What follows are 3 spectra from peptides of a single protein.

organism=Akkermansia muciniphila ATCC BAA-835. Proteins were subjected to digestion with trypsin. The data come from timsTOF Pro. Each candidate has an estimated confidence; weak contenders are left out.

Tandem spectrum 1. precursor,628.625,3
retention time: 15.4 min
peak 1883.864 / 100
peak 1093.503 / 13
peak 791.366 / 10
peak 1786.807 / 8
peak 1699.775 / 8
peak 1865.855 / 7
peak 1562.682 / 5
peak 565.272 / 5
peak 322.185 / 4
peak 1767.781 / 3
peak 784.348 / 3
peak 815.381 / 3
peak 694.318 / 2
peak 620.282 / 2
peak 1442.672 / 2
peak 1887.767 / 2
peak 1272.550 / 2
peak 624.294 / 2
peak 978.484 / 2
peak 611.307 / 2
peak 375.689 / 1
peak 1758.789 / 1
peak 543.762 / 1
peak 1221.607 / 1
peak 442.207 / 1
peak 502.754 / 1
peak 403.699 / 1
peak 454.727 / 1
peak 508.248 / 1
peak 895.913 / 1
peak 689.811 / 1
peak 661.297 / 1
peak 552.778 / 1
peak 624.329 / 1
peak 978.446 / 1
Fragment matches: y2+ 322.19 | y4+ 508.25 | y5+ 565.27 | y6+ 694.32 | y7+ 791.37 | y12+ 1272.55 | y14+ 1442.67 | y16+ 1699.78 | y17+ 1786.81 | b4+ 442.21 | b8++ 403.70 | b10+ 978.48 | b11+ 1093.50 | b16+ 1562.68 | prec+ 1883.86
Proposed peptides:
#1 PSAWGLHGTADPEGADFR (confidence 0.99)

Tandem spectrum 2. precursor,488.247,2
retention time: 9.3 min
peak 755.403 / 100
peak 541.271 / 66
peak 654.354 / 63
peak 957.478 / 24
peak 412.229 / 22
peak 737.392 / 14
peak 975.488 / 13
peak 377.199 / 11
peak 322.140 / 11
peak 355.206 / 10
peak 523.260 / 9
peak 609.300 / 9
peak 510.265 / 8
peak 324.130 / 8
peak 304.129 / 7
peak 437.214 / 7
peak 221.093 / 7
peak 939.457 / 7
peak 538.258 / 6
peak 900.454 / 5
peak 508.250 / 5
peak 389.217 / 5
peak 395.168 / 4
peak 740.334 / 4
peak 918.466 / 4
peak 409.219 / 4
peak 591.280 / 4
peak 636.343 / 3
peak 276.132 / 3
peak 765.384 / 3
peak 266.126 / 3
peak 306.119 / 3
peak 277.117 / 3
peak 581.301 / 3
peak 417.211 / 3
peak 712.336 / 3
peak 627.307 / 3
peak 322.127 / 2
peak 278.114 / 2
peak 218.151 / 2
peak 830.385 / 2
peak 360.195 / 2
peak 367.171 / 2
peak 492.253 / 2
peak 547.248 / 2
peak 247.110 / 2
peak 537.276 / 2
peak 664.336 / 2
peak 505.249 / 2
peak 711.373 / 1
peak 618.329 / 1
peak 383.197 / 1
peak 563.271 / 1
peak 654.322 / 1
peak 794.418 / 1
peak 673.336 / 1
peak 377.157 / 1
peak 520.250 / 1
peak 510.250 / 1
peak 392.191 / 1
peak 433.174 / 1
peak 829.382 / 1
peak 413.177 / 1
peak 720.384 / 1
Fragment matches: y2+ 218.15 | y3+ 355.21 | y4+ 412.23 | y5+ 541.27 | y6+ 654.35 | y7+ 755.40 | y8+ 918.47 | b2+ 221.09 | b3+ 322.14 | b8+ 829.38 | y5-H2O+ 523.26 | y6-H2O+ 636.34 | y7-H2O+ 737.39 | y8-H2O+ 900.45 | b3-H2O+ 304.13 | b4-H2O+ 417.21 | b7-H2O+ 740.33 | prec+ 975.49 | int(GHA) 266.13 | int(EGH-H2O) 306.12 | int(EGH) 324.13 | int(EGHA) 395.17 | int(LEGH) 437.21
Proposed peptides:
#1 GYTLEGHAK (confidence 0.99)

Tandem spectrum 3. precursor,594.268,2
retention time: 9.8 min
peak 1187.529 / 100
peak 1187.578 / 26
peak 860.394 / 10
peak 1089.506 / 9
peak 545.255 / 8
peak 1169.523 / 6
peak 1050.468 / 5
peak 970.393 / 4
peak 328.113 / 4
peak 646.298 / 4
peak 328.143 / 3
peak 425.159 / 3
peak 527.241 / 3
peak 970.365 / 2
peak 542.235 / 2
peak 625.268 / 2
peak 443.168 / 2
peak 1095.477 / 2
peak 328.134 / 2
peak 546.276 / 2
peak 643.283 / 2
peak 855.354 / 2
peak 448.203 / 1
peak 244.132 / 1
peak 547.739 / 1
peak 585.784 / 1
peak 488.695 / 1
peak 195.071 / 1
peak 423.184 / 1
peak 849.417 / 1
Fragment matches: y4+ 448.20 | y5+ 545.26 | y6+ 646.30 | y8+ 860.39 | y9+ 1050.47 | b2+ 328.14 | b3+ 443.17 | b4+ 542.24 | b5+ 643.28 | b7+ 855.35 | b8+ 970.39 | y5-H2O+ 527.24 | b3-H2O+ 425.16 | b5-H2O+ 625.27 | prec+ 1187.53 | int(PDD) 328.11
Proposed peptides:
#1 HW(+3.99)DVTPDDAK (confidence 0.90)

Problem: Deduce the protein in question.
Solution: L-fucose isomerase (fucI, B2UN39).

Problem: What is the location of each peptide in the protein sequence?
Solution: GYTLEGHAK (375-383), HWDVTPDDAK (415-424), PSAWGLHGTADPEGADFR (563-580).

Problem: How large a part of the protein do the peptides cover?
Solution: The sequence coverage is 37 of 592 residues, equal to 6%.